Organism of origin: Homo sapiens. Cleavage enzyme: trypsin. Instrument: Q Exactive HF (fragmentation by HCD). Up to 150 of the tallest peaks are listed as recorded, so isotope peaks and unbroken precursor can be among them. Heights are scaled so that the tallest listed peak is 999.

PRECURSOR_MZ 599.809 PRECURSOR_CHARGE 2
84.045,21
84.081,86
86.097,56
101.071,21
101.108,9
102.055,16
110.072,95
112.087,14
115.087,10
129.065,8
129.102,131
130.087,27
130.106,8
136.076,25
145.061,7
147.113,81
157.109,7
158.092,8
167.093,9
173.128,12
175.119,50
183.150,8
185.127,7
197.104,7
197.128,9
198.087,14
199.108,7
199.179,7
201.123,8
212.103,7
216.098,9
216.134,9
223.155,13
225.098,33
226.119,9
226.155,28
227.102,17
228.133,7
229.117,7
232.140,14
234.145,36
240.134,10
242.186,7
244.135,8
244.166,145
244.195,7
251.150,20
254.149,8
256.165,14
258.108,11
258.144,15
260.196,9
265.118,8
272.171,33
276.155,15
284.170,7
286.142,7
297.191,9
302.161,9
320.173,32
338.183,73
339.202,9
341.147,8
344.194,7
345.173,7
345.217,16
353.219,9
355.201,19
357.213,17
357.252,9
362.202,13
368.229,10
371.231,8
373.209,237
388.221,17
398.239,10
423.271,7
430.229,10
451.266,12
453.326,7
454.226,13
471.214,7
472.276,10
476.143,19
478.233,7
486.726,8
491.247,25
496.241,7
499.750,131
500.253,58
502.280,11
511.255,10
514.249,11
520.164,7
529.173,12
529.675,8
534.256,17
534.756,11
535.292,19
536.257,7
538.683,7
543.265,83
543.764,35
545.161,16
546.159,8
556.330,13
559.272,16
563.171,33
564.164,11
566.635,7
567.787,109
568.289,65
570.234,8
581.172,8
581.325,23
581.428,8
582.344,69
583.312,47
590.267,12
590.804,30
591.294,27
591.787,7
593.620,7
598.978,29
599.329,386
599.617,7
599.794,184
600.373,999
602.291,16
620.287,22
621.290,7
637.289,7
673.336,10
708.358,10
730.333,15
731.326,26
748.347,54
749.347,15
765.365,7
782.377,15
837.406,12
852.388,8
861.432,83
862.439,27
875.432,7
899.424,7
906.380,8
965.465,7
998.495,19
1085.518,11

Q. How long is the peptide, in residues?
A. Residue count: 10.

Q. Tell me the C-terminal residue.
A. K, that is, lysine.

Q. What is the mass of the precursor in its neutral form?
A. Mass (neutral) 1197.603 Da, computed as (m/z − 1.00728) × 2.

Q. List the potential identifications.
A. ISHLQEEQSK (confident)

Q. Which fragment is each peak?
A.
  84.045 Imm-E-H2O
  84.081 Imm-K-NH3
  86.097 Imm-L/I
  101.071 Imm-Q
  101.108 Imm-K
  102.055 Imm-E
  110.072 Imm-H
  129.102 y1-H2O
  130.087 y1-NH3
  130.106 y1-H2O M+1
  147.113 y1
  173.128 a2
  201.123 b2
  216.134 y2-H2O
  234.145 y2
  320.173 b3-H2O
  338.183 b3
  344.194 y3-H2O
  345.173 y3-NH3
  362.202 y3
  423.271 a4
  451.266 b4
  491.247 y4
  499.750 y8²⁺
  500.253 y8²⁺ M+1
  534.256 y9-H2O²⁺
  534.756 y9-H2O²⁺ M+1
  543.265 y9²⁺
  543.764 y9²⁺ M+1
  590.804 precursor-H2O²⁺
  591.294 precursor-NH3²⁺
  620.287 y5
  621.290 y5 M+1
  730.333 y6-H2O
  731.326 y6-NH3
  748.347 y6
  749.347 y6 M+1
  837.406 b7
  861.432 y7
  862.439 y7 M+1
  965.465 b8
  998.495 y8
  1085.518 y9

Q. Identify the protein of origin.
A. Unhealthy ribosome biogenesis protein 2 homolog (URB2, Q14146), residues 337 to 346.

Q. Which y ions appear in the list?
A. y1, y2, y3, y4, y5, y6, y7, y8 and y9.

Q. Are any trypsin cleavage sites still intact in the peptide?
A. None were missed.